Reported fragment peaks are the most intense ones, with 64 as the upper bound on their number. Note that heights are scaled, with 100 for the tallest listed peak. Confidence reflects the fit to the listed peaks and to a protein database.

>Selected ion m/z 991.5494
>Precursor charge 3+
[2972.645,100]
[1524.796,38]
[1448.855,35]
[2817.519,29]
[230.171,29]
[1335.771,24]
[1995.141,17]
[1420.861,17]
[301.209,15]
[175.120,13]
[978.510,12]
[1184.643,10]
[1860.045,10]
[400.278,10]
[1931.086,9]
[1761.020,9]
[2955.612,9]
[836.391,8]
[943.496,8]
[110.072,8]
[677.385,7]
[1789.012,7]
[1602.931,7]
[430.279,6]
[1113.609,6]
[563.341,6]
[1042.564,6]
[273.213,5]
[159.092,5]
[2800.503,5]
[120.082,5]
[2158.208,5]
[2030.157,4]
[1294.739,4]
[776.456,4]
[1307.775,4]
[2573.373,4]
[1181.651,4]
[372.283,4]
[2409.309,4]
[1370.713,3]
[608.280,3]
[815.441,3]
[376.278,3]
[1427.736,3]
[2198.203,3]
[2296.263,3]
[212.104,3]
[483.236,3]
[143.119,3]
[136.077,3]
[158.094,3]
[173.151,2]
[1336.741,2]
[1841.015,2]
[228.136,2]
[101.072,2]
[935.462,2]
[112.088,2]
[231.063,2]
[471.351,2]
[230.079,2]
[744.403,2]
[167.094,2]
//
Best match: (+229.16)-AVYNVSDK(+229.16)LPGWAAVQANAEALAR
Probability correct: 0.99
Modifications: a TMT 6/10/11-plex tag on the N-terminus and a TMT 6/10/11-plex tag on K8; Chemical formula: C128[13C]8H216N34[15N]2O38; Intensity explained: 82%; Bond coverage: 18 of 23; Source protein: Probable fructose-bisphosphate aldolase class 1 (fbaB, Q0K4J5); Neutral mass: 2971.626 Da; Order not shown by the fragments: S6-D7, N18-E20, A21-A23
Fragment ions: 2972.645 is precursor | 1524.796 is y15 | 1448.855 is b9 | 230.171 is whole tag | 1335.771 is b8 | 1995.141 is y17 | 1420.861 is a9 | 301.209 is b1 | 175.120 is y1 | 978.510 is b7 | 1184.643 is y12 | 1860.045 is b13 | 400.278 is b2 | 1931.086 is b14 | 1761.020 is a12 | 943.496 is y9 | 677.385 is b4 | 1789.012 is b12 | 1602.931 is b11 | 430.279 is y4 | 1113.609 is y11 | 563.341 is b3 | 1042.564 is y10 | 273.213 is a1 | 159.092 is immonium W | 2158.208 is b16 | 2030.157 is b15 | 776.456 is b5 | 1307.775 is a8 | 2573.373 is y22 | 372.283 is a2 | 1370.713 is y13 | 815.441 is y8 | 1427.736 is y14 | 2296.263 is y20 | 483.236 is int(PGWAA) | 136.077 is immonium Y | 158.094 is y1-NH3 | 228.136 is int(VQ) | 101.072 is immonium Q | 112.088 is immonium R-NH3 | 471.351 is int(K(+229.16)L) | 744.403 is y7

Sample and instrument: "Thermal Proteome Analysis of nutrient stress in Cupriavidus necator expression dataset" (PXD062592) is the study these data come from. The sample originates from Cupriavidus necator H16. The study examines how Cupriavidus necator H16 responds to nitrogen limitation, which induces PHA bioplastic production. Cells were grown 48 h in minimal gluconate medium with full or limited ammonium. They were compared by expression proteomics and by TMT-labelled thermal proteome profiling of intact cells across a heat gradient. The sample: strain: H16; material: cells. The proteins were cleaved with trypsin. Tandem mass spectra were obtained on Q Exactive. Peaks come from MaxQuant's processed lists, in which most multiply charged fragments are given as 1+.